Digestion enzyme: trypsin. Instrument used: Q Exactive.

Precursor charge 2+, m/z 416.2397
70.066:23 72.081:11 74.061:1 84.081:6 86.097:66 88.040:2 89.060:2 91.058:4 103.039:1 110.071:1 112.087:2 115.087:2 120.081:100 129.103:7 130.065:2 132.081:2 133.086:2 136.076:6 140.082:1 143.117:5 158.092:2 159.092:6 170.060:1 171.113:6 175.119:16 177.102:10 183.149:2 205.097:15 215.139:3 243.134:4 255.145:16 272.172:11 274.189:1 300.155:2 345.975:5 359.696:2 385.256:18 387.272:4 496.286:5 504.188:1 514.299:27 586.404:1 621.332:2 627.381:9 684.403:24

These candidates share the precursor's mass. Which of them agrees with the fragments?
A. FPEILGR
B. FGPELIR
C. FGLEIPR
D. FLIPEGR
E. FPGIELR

Which one? C, FGLEIPR. Matched b and y ions per candidate: 2 for A, 4 for B, 7 for C, 2 for D and 2 for E.

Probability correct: 0.99
Identified fragments: imm(F) 120.081, imm(L/I) 86.097, y4 514.299, y6 684.403, imm(P) 70.066, y3 385.256, y1 175.119, y2-NH3 255.145, b2 205.097, y2 272.172, a2 177.102, y5 627.381, int(GL) 171.113, int(GL-CO) 143.117, y4-H2O 496.286, int(LE) 243.134, int(LE-CO) 215.139, int(GLE) 300.155, y1-NH3 158.092, imm(R-NH3) 112.087